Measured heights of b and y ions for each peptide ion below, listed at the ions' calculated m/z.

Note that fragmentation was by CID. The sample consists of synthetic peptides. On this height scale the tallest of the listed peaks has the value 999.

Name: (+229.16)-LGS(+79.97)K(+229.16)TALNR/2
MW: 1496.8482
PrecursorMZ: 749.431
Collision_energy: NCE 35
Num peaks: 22
289.1619 150 y(2)+
343.2543 190 b(1)+
400.2757 180 b(2)+
402.2459 280 y(3)+
466.2979 60 y(6)++
473.2831 689 y(4)+
513.2935 10 b(5)++
548.8120 30 b(6)++
549.7971 50 y(7)++
567.2741 80 b(3)+
574.3307 400 y(5)+
578.3079 130 y(8)++
605.3541 120 b(7)++
662.3755 290 b(8)++
924.5320 60 b(4)+
931.5886 999 y(6)+
1025.5797 50 b(5)+
1096.6168 180 b(6)+
1098.5870 40 y(7)+
1155.6084 70 y(8)+
1209.7008 230 b(7)+
1323.7438 280 b(8)+

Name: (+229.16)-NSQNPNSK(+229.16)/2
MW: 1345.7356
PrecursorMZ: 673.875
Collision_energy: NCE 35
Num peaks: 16
337.7054 27 y(4)++
344.2131 588 b(1)+
376.2757 452 y(1)+
394.7268 14 y(5)++
431.2452 424 b(2)+
458.7561 41 y(6)++
463.3078 410 y(2)+
502.2721 27 y(7)++
559.3038 999 b(3)+
577.3507 205 y(3)+
770.3994 178 b(5)+
788.4464 944 y(5)+
884.4424 329 b(6)+
916.5049 329 y(6)+
971.4744 192 b(7)+
1003.5370 684 y(7)+

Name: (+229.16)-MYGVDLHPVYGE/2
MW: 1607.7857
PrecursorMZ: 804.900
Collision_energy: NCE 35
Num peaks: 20
361.2107 40 b(1)+
368.1452 140 y(3)+
467.2137 10 y(4)+
514.7560 30 y(9)++
524.2740 380 b(2)+
564.2664 729 y(5)+
581.2955 30 b(3)+
624.7984 20 y(11)++
680.3639 90 b(4)+
701.3253 70 y(6)+
702.8628 450 b(10)++
731.3735 240 b(11)++
795.3909 559 b(5)+
814.4094 180 y(7)+
908.4749 400 b(6)+
929.4363 20 y(8)+
1028.5048 20 y(9)+
1045.5338 999 b(7)+
1085.5262 20 y(10)+
1248.5895 20 y(11)+

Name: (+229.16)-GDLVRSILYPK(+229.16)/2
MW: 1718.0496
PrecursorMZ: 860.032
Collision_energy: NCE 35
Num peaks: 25
376.2757 190 y(1)+
402.2186 110 b(2)+
429.2558 20 b(6)++
473.3285 899 y(2)+
475.2996 20 y(6)++
515.3027 110 b(3)+
542.3398 60 b(8)++
602.8844 10 y(8)++
614.3711 50 b(4)+
623.8715 50 b(9)++
636.3918 200 y(3)+
659.4265 999 y(9)++
672.3979 80 b(10)++
716.9399 70 y(10)++
749.4759 120 y(4)+
770.4722 100 b(5)+
862.5599 10 y(5)+
949.5920 100 y(6)+
970.5883 80 b(7)+
1083.6724 210 b(8)+
1105.6931 20 y(7)+
1204.7615 40 y(8)+
1246.7357 609 b(9)+
1317.8456 110 y(9)+
1343.7885 50 b(10)+

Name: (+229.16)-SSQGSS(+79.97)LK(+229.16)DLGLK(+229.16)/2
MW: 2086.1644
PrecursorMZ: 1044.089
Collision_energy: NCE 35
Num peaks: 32
317.2022 20 b(1)+
376.2757 340 y(1)+
404.2343 20 b(2)+
489.3598 90 y(2)+
532.2928 80 b(3)+
546.3813 150 y(3)+
589.3143 70 b(4)+
622.9208 30 y(7)++
657.3470 60 b(8)++
659.4653 999 y(4)+
676.3463 90 b(5)+
706.4199 30 y(8)++
714.8604 50 b(9)++
749.9360 30 y(9)++
771.4025 30 b(10)++
774.4922 190 y(5)+
778.4467 30 y(10)++
799.9132 90 b(11)++
842.4760 80 y(11)++
843.3447 70 b(6)+
856.4553 470 b(12)++
885.9920 80 y(12)++
956.4288 40 b(7)+
1131.7501 120 y(6)+
1244.8342 220 y(7)+
1313.6866 160 b(8)+
1411.8326 50 y(8)+
1428.7136 350 b(9)+
1541.7976 50 b(10)+
1555.8861 30 y(10)+
1598.8191 20 b(11)+
1711.9032 60 b(12)+

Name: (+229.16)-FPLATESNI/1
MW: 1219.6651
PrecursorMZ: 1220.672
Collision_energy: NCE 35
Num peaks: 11
377.2386 220 b(1)+
474.2914 60 b(2)+
563.2672 50 y(5)+
587.3754 370 b(3)+
634.3043 20 y(6)+
658.4125 579 b(4)+
759.4603 370 b(5)+
844.4411 999 y(8)+
888.5028 999 b(6)+
975.5349 579 b(7)+
1089.5778 949 b(8)+

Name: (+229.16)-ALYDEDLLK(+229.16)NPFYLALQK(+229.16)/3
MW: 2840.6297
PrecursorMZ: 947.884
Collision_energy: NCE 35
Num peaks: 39
301.2073 114 b(1)+
376.2757 342 y(1)+
414.2914 57 b(2)+
504.3343 200 y(2)+
556.3393 86 y(7)++
577.3547 86 b(3)+
617.4184 228 y(3)+
661.8871 171 y(9)++
688.4555 428 y(4)+
692.3817 714 b(4)+
760.4423 742 b(9)++
801.5396 457 y(5)+
817.4637 999 b(10)++
821.4243 314 b(5)+
840.5161 428 y(10)++
865.9901 285 b(11)++
936.4512 771 b(6)+
939.5243 371 b(12)++
953.6002 86 y(12)++
964.6029 285 y(6)+
1011.1136 86 y(13)++
1021.0560 400 b(13)++
1049.5353 171 b(7)+
1075.6349 342 y(14)++
1077.5980 542 b(14)++
1111.6713 143 y(7)+
1113.1166 514 b(15)++
1133.1484 114 y(15)++
1162.6193 228 b(8)+
1169.6586 200 b(16)++
1208.7241 856 y(8)+
1214.6801 371 y(16)++
1233.6879 285 b(17)++
1271.2220 228 y(17)++
1322.7670 228 y(9)+
1519.8772 114 b(9)+
1633.9202 29 b(10)+
1680.0249 57 y(10)+
1730.9729 29 b(11)+

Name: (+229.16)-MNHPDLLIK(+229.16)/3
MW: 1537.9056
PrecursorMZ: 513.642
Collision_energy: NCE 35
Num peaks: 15
306.6599 50 b(3)++
355.1863 10 b(4)++
376.2757 599 y(1)+
412.6998 979 b(5)++
464.3075 689 y(6)++
469.2418 999 b(6)++
475.2536 70 b(2)+
489.3598 959 y(2)+
525.7838 739 b(7)++
582.3259 220 b(8)++
602.4438 480 y(3)+
612.3126 969 b(3)+
715.5280 280 y(4)+
830.5549 60 y(5)+
927.6076 30 y(6)+

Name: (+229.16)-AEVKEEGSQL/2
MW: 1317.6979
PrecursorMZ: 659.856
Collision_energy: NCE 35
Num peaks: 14
260.1605 50 y(2)+
347.1925 30 y(3)+
404.2140 40 y(4)+
445.2349 20 y(8)++
458.2529 50 b(6)++
486.7636 40 b(7)++
529.3184 80 b(3)+
530.2796 140 b(8)++
533.2566 60 y(5)+
594.3089 999 b(9)++
786.4559 140 b(5)+
915.4985 250 b(6)+
972.5200 120 b(7)+
1059.5520 180 b(8)+

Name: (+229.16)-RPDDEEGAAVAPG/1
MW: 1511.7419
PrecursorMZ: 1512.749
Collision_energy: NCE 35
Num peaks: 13
483.3241 20 b(2)+
598.3510 779 b(3)+
671.3359 80 y(8)+
713.3780 999 b(4)+
800.3785 30 y(9)+
842.4205 150 b(5)+
971.4631 410 b(6)+
1028.4846 70 b(7)+
1099.5217 110 b(8)+
1170.5588 180 b(9)+
1269.6273 340 b(10)+
1340.6644 420 b(11)+
1437.7172 40 b(12)+

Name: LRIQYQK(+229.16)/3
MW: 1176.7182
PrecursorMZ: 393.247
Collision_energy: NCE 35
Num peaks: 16
188.6415 10 y(1)++
252.6708 180 y(2)++
256.1712 100 b(4)++
270.1924 60 b(2)+
334.2025 310 y(3)++
337.7029 280 b(5)++
376.2757 999 y(1)+
383.2765 70 b(3)+
398.2318 10 y(4)++
401.7321 290 b(6)++
454.7738 70 y(5)++
504.3343 290 y(2)+
511.3351 440 b(4)+
532.8243 40 y(6)++
667.3976 50 y(3)+
674.3984 130 b(5)+

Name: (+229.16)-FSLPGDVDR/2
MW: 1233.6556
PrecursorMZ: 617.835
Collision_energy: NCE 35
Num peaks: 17
175.1190 70 y(1)+
290.1459 10 y(2)+
329.6614 10 y(6)++
377.2386 110 b(1)+
389.2143 709 y(3)+
464.2707 180 b(2)+
504.2412 20 y(4)+
561.2627 20 y(5)+
577.3547 420 b(3)+
658.3155 260 y(6)+
674.4075 10 b(4)+
731.4290 30 b(5)+
771.3995 60 y(7)+
846.4559 999 b(6)+
858.4316 220 y(8)+
945.5243 80 b(7)+
1060.5513 500 b(8)+

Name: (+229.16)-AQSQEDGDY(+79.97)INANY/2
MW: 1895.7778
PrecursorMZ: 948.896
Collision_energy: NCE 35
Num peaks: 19
296.1241 119 y(2)+
301.2073 48 b(1)+
367.1612 48 y(3)+
429.2659 119 b(2)+
481.2041 143 y(4)+
516.2979 48 b(3)+
594.2882 95 y(5)+
644.3565 167 b(4)+
773.3991 238 b(5)+
837.3179 48 y(6)+
888.4260 238 b(6)+
1009.3663 48 y(8)+
1060.4745 238 b(8)+
1124.3932 71 y(9)+
1253.4358 48 y(10)+
1303.5042 642 b(9)+
1416.5881 999 b(10)+
1530.6311 190 b(11)+
1601.6682 428 b(12)+

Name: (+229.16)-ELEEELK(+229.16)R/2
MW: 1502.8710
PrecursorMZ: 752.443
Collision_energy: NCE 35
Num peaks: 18
359.2128 450 b(1)+
387.7554 67 y(4)++
452.2767 166 y(5)++
472.2969 300 b(2)+
516.7980 33 y(6)++
532.3768 100 y(2)+
573.3400 999 y(7)++
601.3395 649 b(3)+
645.4609 616 y(3)+
665.3870 749 b(7)++
730.3821 516 b(4)+
774.5035 416 y(4)+
859.4246 533 b(5)+
903.5461 433 y(5)+
972.5087 166 b(6)+
1032.5887 250 y(6)+
1145.6727 416 y(7)+
1329.7666 516 b(7)+